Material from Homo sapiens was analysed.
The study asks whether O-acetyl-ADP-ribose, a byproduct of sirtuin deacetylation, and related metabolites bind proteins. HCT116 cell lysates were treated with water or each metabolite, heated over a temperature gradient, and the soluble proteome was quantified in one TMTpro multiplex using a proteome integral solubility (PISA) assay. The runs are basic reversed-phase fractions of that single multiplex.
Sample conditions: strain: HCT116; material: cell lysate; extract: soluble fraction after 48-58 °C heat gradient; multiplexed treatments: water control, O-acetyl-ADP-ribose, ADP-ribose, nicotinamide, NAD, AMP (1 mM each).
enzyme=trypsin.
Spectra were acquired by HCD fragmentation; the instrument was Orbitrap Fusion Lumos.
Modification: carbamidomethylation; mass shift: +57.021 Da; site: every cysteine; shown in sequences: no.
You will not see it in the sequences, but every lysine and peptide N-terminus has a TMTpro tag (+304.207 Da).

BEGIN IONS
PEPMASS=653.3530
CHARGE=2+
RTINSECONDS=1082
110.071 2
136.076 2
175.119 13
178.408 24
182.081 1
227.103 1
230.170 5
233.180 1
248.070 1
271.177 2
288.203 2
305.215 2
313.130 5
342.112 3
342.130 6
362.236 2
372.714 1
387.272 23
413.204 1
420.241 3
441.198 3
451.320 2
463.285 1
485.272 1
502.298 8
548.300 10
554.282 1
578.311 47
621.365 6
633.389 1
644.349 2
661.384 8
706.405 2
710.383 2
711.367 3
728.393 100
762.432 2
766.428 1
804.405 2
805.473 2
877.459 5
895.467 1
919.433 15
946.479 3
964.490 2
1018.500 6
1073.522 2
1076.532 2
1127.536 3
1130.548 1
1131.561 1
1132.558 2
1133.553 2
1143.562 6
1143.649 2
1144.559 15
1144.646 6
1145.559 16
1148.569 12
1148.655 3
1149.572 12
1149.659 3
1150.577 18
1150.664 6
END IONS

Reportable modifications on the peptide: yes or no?
No reportable modification.

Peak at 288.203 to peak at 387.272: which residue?
The two peaks differ by 99.069; this matches valine (V), residue mass 99.068.

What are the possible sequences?
- GTDPEDVIR (0.99)

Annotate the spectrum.
175.119: y1, 227.103: int PE, 271.177: y2-NH3, 288.203: y2, 305.215: cleaved tag, 342.130: int DPE, 362.236: b1, 387.272: y3, 441.198: int PEDV, 463.285: b2, 485.272: y4-NH3, 502.298: y4, 554.282: int PEDVI, 578.311: b3, 644.349: prec-H2O²⁺, 710.383: y6-H2O, 711.367: y6-NH3, 728.393: y6, 804.405: b5, 919.433: b6, 1018.500: b7

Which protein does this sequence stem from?
Myosin regulatory light polypeptide 9 (MYL9, P24844), residues 96 to 104 (other genes whose proteins hold it: 2).

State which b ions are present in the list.
b1, b2, b3, b5, b6 and b7.

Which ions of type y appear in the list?
y1, y2, y3, y4 and y6.